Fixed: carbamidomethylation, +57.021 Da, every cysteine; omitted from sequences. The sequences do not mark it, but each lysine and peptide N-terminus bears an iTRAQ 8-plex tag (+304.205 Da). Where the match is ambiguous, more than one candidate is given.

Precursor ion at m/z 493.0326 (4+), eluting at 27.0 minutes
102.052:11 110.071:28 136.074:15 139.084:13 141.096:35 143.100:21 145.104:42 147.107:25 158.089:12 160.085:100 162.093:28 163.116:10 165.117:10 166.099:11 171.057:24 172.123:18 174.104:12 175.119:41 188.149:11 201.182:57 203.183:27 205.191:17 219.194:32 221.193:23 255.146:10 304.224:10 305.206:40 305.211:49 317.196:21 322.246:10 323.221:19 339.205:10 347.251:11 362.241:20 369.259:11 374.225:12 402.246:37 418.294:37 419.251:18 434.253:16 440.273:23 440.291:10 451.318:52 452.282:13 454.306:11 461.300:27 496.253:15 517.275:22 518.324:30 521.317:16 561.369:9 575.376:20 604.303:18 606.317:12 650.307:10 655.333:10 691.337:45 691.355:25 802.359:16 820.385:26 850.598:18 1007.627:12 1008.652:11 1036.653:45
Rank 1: LKGELESSDQVR (prob. 0.99)
Formula: C70[13C]14H145N23[15N]2O28
Precursor mass error: -4.5 ppm
Intensity explained: 26%
Source protein: Ribosome-binding protein 1 (Rrbp1, Q99PL5)
Neutral mass: 1968.101 Da
Labelled peaks:
175.119 → y1
305.211 → cleaved tag
402.246 → y3
418.294 → b1
454.306 → b3++
517.275 → y4
575.376 → b5++
604.303 → y5
691.337 → y6
802.359 → y7-H2O
820.385 → y7
850.598 → b2
1036.653 → b4

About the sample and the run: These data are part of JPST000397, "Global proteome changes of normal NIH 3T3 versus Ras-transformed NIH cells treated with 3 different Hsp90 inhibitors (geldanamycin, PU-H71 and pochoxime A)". Derived from Mus musculus. Cell pellets after 24 h inhibitor or DMSO treatment; tryptic digestion, iTRAQ 8-plex labelling, peptide fractionation, LC-MS/MS on TripleTOF 5600, quantification with ProteinPilot. Sample conditions: material: cultured fibroblast cells; time: 24 h treatment; medium: DMEM with 10% fetal bovine serum; mixed in run: normal NIH-3T3 and Ras-transformed NIH-3T3 cells treated with vehicle (DMSO), geldanamycin, PU-H71 or pochoxime A. Protease used: trypsin. The instrument used was TripleTOF 5600.